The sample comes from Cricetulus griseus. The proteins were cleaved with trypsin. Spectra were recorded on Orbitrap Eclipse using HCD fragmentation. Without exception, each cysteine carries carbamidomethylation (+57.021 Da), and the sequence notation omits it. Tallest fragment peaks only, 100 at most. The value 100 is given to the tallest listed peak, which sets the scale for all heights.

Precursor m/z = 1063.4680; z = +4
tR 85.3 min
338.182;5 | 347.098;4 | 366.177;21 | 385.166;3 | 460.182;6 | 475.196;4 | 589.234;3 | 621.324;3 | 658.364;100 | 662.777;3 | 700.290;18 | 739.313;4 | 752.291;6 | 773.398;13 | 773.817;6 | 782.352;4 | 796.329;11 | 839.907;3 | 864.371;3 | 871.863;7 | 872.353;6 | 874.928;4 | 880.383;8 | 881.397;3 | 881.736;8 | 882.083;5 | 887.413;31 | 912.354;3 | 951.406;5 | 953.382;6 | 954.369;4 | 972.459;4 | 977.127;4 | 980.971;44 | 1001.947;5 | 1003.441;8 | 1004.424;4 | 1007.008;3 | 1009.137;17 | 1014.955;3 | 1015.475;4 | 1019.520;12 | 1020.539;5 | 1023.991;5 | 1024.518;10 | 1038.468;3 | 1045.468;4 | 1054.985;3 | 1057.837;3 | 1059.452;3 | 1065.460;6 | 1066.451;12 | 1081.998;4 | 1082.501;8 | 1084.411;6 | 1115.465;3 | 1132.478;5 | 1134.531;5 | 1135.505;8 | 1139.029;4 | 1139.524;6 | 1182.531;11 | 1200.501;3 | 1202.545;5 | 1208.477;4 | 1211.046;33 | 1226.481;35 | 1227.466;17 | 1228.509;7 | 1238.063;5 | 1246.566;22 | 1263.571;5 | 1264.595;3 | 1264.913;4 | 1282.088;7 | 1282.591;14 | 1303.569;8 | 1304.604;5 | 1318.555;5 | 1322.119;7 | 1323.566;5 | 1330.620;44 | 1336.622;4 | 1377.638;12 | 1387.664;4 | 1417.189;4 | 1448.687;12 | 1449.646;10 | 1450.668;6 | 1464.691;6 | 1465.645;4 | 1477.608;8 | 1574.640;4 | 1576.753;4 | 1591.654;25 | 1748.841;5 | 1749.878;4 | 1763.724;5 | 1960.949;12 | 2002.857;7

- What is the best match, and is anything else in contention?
  AAMGEEYKADCPPGNPAAGSNSDPDATKANEDFVDPWTVR [99%]

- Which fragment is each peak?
  y(5) = 658.364, y(6) = 773.398, y(8) = 1019.520, y(11) = 1377.638, y(12) = 1448.687, y(13) = 1576.753, y(15) = 1748.841, y(15)(2+) = 874.928, y(17) = 1960.949, y(17)(2+) = 980.971, y(18)(2+) = 1038.468, y(19)(2+) = 1081.998, y(20)(2+) = 1139.029, y(21)(2+) = 1182.531, y(22)(2+) = 1211.046, y(23)(2+) = 1246.566, y(24)(2+) = 1282.088, y(25)(2+) = 1330.620, y(25)(3+) = 887.413, y(26)(2+) = 1387.664, y(28)(2+) = 1464.691, y(29)(3+) = 1009.137, b(5) = 460.182, b(6) = 589.234, b(7) = 752.291, b(8) = 880.383, b(9) = 951.406, b(10) = 1066.451, b(11) = 1226.481, b(14) = 1477.608, b(14)(2+) = 739.313, b(15) = 1591.654, b(15)(2+) = 796.329, y(17)-NH3(2+) = 972.459, y(22)-NH3(2+) = 1202.545, y(23)-NH3(2+) = 1238.063, y(25)-NH3(2+) = 1322.119, b(11)-H2O = 1208.477, b(15)-NH3 = 1574.640, b(17)-NH3(2+) = 871.863, PPGN internal = 366.177, KADC internal = 475.196, y(19)(2+) M+1 = 1082.501, y(20)(2+) M+1 = 1139.524, y(24)(2+) M+1 = 1282.591